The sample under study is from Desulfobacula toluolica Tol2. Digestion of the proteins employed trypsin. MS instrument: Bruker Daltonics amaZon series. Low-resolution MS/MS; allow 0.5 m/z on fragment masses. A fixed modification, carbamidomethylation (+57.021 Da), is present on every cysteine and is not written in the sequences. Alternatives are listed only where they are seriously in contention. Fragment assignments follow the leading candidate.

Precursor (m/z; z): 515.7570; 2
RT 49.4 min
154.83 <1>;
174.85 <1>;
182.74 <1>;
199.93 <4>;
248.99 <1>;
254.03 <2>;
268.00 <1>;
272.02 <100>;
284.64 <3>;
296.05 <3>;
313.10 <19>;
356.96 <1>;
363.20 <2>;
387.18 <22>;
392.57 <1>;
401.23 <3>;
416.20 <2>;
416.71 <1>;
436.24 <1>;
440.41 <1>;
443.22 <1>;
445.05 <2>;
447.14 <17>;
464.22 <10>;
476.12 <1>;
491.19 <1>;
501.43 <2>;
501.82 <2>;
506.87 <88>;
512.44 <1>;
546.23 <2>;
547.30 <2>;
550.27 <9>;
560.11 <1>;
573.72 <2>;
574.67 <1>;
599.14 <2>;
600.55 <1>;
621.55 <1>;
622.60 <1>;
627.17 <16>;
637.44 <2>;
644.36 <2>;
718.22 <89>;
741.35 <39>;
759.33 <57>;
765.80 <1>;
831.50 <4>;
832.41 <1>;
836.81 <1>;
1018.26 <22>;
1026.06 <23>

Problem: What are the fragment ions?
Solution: 199.93 is b2, 272.02 is y2, 296.05 is b3-NH3, 313.10 is b3, 387.18 is y3, 416.20 is y7^2, 464.22 is b5-NH3, 506.87 is p-H2O^2, 550.27 is y4, 627.17 is b6-NH3, 718.22 is y6, 741.35 is b7-H2O, 759.33 is b7, 831.50 is y7, 832.41 is y7 isotope

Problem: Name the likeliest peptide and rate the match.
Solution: QALPAYDPR [0.99]

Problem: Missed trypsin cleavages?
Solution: There are none.